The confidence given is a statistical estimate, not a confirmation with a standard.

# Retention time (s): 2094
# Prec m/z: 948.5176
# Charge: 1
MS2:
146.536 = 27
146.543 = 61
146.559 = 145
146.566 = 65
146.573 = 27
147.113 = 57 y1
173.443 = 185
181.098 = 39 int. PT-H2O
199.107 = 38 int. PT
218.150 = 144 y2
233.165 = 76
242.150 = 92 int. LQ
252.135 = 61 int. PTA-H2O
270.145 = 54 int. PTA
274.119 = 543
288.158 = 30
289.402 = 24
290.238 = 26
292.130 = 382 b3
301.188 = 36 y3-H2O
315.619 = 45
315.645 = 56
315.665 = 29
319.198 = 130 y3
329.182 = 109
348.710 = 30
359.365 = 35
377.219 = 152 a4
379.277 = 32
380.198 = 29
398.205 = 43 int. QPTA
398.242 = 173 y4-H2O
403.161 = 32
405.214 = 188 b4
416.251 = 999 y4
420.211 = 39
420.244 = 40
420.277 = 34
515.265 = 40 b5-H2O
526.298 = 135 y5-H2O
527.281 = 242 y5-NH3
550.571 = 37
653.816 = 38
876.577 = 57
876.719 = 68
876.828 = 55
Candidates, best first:
* GSFLQPTAK 0.99
PTMs: none
Matched intensity: 60%
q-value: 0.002
Protein's organism: Homo sapiens
Observed mass: 947.510 Da

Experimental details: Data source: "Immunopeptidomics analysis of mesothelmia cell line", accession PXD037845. Species of origin: Homo sapiens. The peptides were analyzed without enzymatic digestion. Instrument | Orbitrap Fusion.